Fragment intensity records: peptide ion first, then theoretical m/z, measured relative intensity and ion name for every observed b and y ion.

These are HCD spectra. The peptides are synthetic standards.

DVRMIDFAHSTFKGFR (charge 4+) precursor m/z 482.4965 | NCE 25
175.119 0.136 = y1
190.108 0.065 = y3^2
215.103 0.115 = b2
254.156 0.051 = y4^2
322.187 0.055 = y2
327.175 0.244 = y8^3
350.854 0.089 = y9^3
365.681 0.107 = b6^2
371.204 0.101 = b3
379.209 0.531 = y3
399.877 0.765 = y10^3
421.730 0.281 = y7^2
438.219 0.146 = y11^3
439.215 0.061 = b7^2
490.259 1.000 = y8^2
502.244 0.286 = b4
525.778 0.616 = y9^2
571.628 0.258 = y14^3
599.312 0.424 = y10^2
615.328 0.145 = b5
656.825 0.663 = y11^2
710.838 0.131 = b12^2
713.367 0.076 = y12^2
730.355 0.614 = b6
842.452 0.087 = y7
877.424 0.151 = b7
948.461 0.098 = b8

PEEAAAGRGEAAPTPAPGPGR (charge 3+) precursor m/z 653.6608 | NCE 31
175.119 0.087 = y1
227.103 0.483 = b2
242.137 0.175 = y5^2
326.182 0.202 = y7^2
356.145 0.188 = b3
425.233 0.183 = y9^2
427.182 0.122 = b4
483.267 0.428 = y5
484.725 0.102 = b10^2
520.244 0.257 = b11^2
554.305 0.080 = y6
555.762 0.222 = b12^2
569.257 0.069 = b6
604.289 0.123 = b13^2
651.357 0.740 = y7
654.813 0.153 = b14^2
695.863 0.169 = y15^2
731.381 0.152 = y16^2
752.405 0.088 = y8
766.900 0.343 = y17^2
802.419 0.531 = y18^2
849.458 0.402 = y9
866.940 1.000 = y19^2
931.461 0.633 = y20^2
1039.480 0.118 = b11
1110.517 0.439 = b12
1308.618 0.122 = b14

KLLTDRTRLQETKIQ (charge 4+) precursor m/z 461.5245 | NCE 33
147.076 0.310 = y1
242.186 0.012 = b2
260.160 0.061 = y2
355.270 0.005 = b3
364.227 0.002 = b6^2
388.255 0.006 = y3
414.751 0.003 = b7^2
424.918 0.068 = y10^3
430.248 0.004 = y7^2
452.265 0.009 = b11^3
463.260 0.006 = y11^3
485.947 0.095 = b12^3
489.303 0.013 = y4
496.942 0.034 = y12^3
508.298 0.012 = y8^2
528.646 0.050 = b13^3
534.637 0.475 = y13^3
558.822 0.009 = y9^2
566.340 0.069 = b14^3
571.345 0.008 = b5
572.332 1.000 = y14^3
618.346 0.007 = y5
636.873 0.014 = y10^2
677.894 0.012 = b11^2
728.418 0.295 = b12^2
744.910 0.006 = y12^2
792.465 0.060 = b13^2

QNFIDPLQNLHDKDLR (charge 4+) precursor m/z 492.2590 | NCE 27
175.119 0.089 = y1
243.109 0.108 = b2
288.203 0.727 = y2
390.177 0.075 = b3
392.209 0.053 = y6^2
448.751 0.054 = y7^2
450.249 0.705 = y11^3
488.592 0.118 = y12^3
503.261 0.103 = b4
505.773 0.274 = y8^2
569.802 1.000 = y9^2
618.288 0.337 = b5
626.344 0.271 = y10^2
646.352 0.071 = y5
674.870 0.472 = y11^2
715.341 0.196 = b6
732.384 0.123 = y12^2
783.411 0.096 = y6
896.495 0.047 = y7

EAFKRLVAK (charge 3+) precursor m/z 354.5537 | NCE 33
147.113 1.000 = y1
201.087 0.085 = b2
218.150 0.604 = y2
293.705 0.221 = y5^2
317.218 0.108 = y3
357.753 0.418 = y6^2
430.302 0.041 = y4
431.287 0.476 = y7^2
458.274 0.154 = b8^2
466.806 0.167 = y8^2
586.404 0.340 = y5
714.498 0.170 = y6

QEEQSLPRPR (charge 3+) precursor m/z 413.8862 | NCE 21
258.108 0.080 = b2
263.166 0.220 = y4^2
319.708 0.192 = y5^2
363.224 1.000 = y6^2
387.151 0.050 = b3
427.254 0.611 = y7^2
491.775 0.800 = y8^2
556.296 0.186 = y9^2